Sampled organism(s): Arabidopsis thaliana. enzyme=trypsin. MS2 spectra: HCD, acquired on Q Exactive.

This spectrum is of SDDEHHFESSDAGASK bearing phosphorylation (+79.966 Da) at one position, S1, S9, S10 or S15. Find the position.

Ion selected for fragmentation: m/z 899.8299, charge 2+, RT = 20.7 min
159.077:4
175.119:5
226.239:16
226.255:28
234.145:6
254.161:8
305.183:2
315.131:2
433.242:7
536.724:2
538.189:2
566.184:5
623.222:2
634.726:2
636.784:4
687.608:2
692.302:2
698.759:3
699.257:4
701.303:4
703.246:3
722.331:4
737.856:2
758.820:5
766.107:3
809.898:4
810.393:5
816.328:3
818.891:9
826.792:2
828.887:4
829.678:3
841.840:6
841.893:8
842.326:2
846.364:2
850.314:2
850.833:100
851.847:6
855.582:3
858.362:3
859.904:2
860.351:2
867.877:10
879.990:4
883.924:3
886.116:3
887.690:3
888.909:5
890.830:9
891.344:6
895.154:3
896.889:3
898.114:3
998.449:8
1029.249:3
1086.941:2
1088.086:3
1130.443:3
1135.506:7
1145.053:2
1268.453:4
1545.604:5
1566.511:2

The answer is S1, corresponding to S(+79.97)DDEHHFESSDAGASK. The site that agrees with y14++ at 758.820, y10 at 998.449 and y11 at 1135.506 is S1 and not S9. Evidence: y14++ at 758.820, y10 at 998.449 and y11 at 1135.506. Fits S1. Does not fit S10. The assignment to S1 agrees with y5 at 433.242, y10 at 998.449 and y11 at 1135.506, while the assignment to S15 does not.

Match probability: 0.99
Peaks accounted for:
y2: 234.145
y3: 305.183
y5: 433.242
y8: 722.331
y10: 998.449
y11: 1135.506
y12++: 636.784
y13++: 701.303
y14++: 758.820
y15++: 816.328
y13-H2O++: 692.302
b5-H3PO4: 566.184
b6-H3PO4: 703.246
b7-H3PO4: 850.314
b11-H3PO4: 1268.453
b11-H3PO4++: 634.726
b13-H3PO4++: 698.759
prec-H2O++: 890.830
internal AS: 159.077
internal DAGA: 315.131
b13-H3PO4++ iso1: 699.257